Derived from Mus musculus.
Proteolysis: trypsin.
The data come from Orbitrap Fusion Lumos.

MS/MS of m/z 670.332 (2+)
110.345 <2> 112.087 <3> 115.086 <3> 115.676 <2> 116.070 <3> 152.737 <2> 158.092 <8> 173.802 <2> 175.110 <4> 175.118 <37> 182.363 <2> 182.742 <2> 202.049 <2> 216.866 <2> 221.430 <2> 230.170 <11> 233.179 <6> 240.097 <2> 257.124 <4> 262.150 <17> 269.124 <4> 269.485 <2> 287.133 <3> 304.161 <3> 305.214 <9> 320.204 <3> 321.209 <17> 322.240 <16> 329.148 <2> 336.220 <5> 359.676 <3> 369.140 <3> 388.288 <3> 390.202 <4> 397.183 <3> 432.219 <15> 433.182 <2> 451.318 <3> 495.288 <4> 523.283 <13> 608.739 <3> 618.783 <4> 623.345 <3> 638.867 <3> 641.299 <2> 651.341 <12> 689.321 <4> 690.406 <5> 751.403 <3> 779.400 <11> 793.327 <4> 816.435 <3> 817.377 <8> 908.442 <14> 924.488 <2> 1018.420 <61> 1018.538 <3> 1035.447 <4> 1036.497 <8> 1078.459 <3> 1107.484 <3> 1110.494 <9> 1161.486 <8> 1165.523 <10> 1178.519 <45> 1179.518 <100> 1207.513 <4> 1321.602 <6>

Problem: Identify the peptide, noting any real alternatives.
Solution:
1) [TMTpro]-W[Dioxidation]QQEQER 90%

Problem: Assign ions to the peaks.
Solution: 175.118: y1+, 304.161: y2+, 432.219: y3+, 689.321: y5+, 817.377: y6+, 523.283: b1+, 651.341: b2+, 779.400: b3+, 908.442: b4+, 1036.497: b5+, 158.092: y1-NH3+, 287.133: y2-NH3+, 495.288: a1+, 623.345: a2+, 751.403: a3+, 112.087: immonium R-NH3, 305.214: cleaved tag

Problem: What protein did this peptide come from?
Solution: LIM and calponin homology domains-containing protein 1 (Limch1, Q3UH68), residues 780 to 786.

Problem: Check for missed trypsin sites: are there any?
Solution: No, none.